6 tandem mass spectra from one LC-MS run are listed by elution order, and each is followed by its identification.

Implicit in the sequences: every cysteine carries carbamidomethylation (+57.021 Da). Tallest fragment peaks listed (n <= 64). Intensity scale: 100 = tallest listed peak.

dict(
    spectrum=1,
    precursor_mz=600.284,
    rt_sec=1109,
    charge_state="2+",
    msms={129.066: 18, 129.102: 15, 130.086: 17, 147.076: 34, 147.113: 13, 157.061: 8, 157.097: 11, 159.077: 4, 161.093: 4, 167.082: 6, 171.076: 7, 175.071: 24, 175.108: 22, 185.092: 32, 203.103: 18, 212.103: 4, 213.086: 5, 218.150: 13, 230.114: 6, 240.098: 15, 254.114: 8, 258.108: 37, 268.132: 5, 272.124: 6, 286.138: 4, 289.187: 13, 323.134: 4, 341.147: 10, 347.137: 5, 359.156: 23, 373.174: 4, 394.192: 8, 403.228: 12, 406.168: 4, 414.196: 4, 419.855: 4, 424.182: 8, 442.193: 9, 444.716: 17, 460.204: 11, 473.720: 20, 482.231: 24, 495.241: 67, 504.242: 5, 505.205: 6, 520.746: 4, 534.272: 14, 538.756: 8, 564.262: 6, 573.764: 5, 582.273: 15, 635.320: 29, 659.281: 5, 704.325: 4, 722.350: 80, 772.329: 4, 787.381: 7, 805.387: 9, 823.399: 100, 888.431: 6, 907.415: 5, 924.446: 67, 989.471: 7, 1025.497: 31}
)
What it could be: {"SSTTTSTMNAAK": "confident"}
PTMs: none | Calculated mass: 1198.5500 Da | Neutral mass: 1198.553 Da
Annotated peaks:
y_1-H2O	129.10
y_1-NH3	130.09
a_2	147.08
y_1	147.11
b_2-H2O	157.06
b_2	175.07
internal TT-CO	175.11
internal TT-H2O	185.09
internal TT	203.10
y_2	218.15
b_3-H2O	258.11
y_3	289.19
internal TMN	347.14
b_4-H2O	359.16
y_4	403.23
b_5-H2O	460.20
y_10-H2O++	504.24
y_5	534.27
y_6	635.32
y_7	722.35
y_8-H2O	805.39
y_8	823.40
y_9-NH3	907.42
y_9	924.45
y_10	1025.50

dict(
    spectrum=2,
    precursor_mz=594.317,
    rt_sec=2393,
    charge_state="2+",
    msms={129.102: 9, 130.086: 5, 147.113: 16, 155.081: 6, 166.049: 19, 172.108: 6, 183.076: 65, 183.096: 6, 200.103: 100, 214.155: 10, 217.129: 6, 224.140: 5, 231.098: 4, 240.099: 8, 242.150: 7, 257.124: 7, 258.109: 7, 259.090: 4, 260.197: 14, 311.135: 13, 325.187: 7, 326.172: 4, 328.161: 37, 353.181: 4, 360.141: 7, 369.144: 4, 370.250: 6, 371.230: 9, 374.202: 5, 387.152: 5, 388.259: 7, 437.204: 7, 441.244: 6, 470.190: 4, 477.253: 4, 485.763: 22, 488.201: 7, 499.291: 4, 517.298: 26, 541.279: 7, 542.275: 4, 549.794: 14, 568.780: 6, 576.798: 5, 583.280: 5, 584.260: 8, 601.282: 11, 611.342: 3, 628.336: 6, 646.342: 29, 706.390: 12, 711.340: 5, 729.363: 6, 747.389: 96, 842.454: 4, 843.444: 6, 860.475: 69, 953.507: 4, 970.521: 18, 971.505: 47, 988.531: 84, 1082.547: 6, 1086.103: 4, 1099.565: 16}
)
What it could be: {"AQQLTEEQLK": "confident"}
PTMs: none | Calculated mass: 1186.6194 Da | Neutral mass: 1186.619 Da
Annotated peaks:
y_1-H2O	129.10
y_1-NH3	130.09
y_1	147.11
a_2	172.11
b_2-NH3	183.08
b_2	200.10
internal QL-CO	214.16
internal TE	231.10
internal EQ-H2O	240.10
internal QL	242.15
internal QQ	257.12
internal EQ	258.11
internal EE	259.09
y_2	260.20
b_3-NH3	311.14
b_3	328.16
internal TEE	360.14
internal EEQ-H2O	369.14
y_3-NH3	371.23
y_6++	374.20
internal EEQ	387.15
y_3	388.26
b_4	441.24
y_8-H2O++	485.76
internal TEEQ	488.20
y_4-H2O	499.29
y_4	517.30
y_9-H2O++	549.79
y_5-H2O	628.34
y_5	646.34
y_6	747.39
y_7-H2O	842.45
y_7-NH3	843.44
y_7	860.48
y_8-H2O	970.52
y_8-NH3	971.51
y_8	988.53
y_9-NH3	1099.57

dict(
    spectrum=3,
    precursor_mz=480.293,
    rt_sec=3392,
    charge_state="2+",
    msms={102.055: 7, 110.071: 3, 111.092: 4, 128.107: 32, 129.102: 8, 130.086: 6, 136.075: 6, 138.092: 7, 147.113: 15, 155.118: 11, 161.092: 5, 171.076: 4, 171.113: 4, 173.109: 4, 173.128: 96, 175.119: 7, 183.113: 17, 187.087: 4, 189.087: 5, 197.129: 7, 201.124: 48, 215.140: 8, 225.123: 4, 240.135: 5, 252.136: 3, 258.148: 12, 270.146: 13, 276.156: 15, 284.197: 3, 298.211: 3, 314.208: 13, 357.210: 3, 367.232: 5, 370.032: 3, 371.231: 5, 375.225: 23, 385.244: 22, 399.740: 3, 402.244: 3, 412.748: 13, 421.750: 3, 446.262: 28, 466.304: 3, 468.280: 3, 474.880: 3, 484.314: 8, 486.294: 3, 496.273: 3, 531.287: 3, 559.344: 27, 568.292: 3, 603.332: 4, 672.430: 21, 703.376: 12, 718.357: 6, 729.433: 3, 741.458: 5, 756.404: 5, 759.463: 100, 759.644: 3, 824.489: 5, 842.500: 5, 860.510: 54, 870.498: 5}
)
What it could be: {"VTSLLAVEK": "confident"}
PTMs: none | Calculated mass: 958.5699 Da | Neutral mass: 958.571 Da
Annotated peaks:
Imm-E	102.06
y_1-H2O	129.10
y_1-NH3	130.09
y_1	147.11
internal TS-CO	161.09
internal TS-H2O	171.08
internal AV	171.11
a_2	173.13
b_2-H2O	183.11
internal TS	189.09
b_2	201.12
y_2-H2O	258.15
b_3-H2O	270.15
y_2	276.16
internal LAV	284.20
internal LLA	298.21
internal SLL	314.21
y_3-H2O	357.21
y_7-H2O++	371.23
y_3	375.23
internal SLLA	385.24
y_8-H2O++	421.75
y_4	446.26
y_5	559.34
y_6	672.43
y_7-H2O	741.46
y_7	759.46
y_8-H2O	842.50
y_8	860.51

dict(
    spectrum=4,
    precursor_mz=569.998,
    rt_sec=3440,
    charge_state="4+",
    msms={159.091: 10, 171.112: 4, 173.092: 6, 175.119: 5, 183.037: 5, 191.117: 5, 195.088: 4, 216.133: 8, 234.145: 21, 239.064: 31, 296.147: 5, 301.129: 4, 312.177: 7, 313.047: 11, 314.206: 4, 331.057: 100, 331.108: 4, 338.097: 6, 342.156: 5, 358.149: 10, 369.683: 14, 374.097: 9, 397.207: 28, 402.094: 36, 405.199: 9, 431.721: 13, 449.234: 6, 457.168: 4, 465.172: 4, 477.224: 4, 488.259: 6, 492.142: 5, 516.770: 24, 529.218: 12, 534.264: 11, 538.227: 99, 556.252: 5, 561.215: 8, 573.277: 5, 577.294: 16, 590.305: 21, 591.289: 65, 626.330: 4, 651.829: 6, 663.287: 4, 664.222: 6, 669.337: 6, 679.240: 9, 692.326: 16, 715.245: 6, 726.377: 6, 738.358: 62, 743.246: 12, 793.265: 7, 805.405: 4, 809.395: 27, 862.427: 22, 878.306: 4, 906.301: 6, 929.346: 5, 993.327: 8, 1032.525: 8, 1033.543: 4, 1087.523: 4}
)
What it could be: {"TAM[Oxidation]NDDEM[Oxidation]SAFGLGLDGAHHR": "confident"}
PTMs: oxidation on M3 and oxidation on M8 | Calculated mass: 2275.9586 Da | Neutral mass: 2275.963 Da
Annotated peaks:
b_2	173.09
y_1	175.12
y_2	312.18
y_8++	431.72
y_3	449.23
y_9++	488.26
y_10++	516.77
y_5	577.29
y_11++	590.31
b_6	664.22
y_13++	669.34
y_6	692.33
b_7	793.27
y_7	805.41
y_8	862.43
y_10	1032.53

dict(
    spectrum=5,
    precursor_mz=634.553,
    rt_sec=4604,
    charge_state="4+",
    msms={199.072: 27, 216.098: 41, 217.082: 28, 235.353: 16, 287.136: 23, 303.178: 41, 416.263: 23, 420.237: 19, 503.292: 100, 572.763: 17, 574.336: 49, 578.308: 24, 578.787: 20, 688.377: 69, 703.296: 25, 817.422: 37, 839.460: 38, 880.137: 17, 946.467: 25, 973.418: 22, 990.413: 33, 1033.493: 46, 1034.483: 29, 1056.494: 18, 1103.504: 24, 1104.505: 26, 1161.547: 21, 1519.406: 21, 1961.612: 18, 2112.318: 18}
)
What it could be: {"AASSGSNQASELLSAGASEENASIQR": "fairly confident"}
PTMs: none | Calculated mass: 2534.1845 Da | Neutral mass: 2534.183 Da
Annotated peaks:
internal SE-H2O	199.07
internal SAG	216.10
internal SE	217.08
internal QAS	287.14
y_2	303.18
y_3	416.26
y_4	503.29
y_11-NH3++	572.76
y_5	574.34
y_6	688.38
b_8	703.30
y_7	817.42
y_8	946.47
b_11	990.41
y_9	1033.49
b_12	1103.50
b_12 13C	1104.51
y_11	1161.55

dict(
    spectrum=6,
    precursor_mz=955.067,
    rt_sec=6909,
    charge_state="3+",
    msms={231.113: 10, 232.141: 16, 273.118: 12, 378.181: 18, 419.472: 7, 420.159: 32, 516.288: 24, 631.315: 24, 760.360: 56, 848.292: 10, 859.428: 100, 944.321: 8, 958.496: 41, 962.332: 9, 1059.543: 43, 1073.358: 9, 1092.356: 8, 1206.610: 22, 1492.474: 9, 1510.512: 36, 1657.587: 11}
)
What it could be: {"SGQM[Oxidation]PTSDDTDDDEFFTVVEDNVAGR": "fairly confident"}
PTMs: oxidation on M4 | Calculated mass: 2862.1774 Da | Neutral mass: 2862.179 Da
Annotated peaks:
y_2	232.14
b_3	273.12
b_4	420.16
y_5	516.29
y_6	631.32
y_7	760.36
y_8	859.43
y_9	958.50
y_10	1059.54
y_11	1206.61
b_14	1510.51
b_15	1657.59

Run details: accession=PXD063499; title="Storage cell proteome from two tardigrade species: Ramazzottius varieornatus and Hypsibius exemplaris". The study's record names Ramazzottius varieornatus and Hypsibius exemplaris. Storage cells from 100 starved adults per replicate isolated in HBSS, filtered (35 µm), processed with iST kit (lysis, trypsin digestion); nanoLC C18 120 min gradient, Orbitrap Exploris 480 with FAIMS (CV -45/-60), DDA HCD. Conditions of this sample: material: storage cells; treatment: starved 48 h. Digest: trypsin. Peptides were fragmented with HCD and the spectra were recorded on Orbitrap Exploris 480.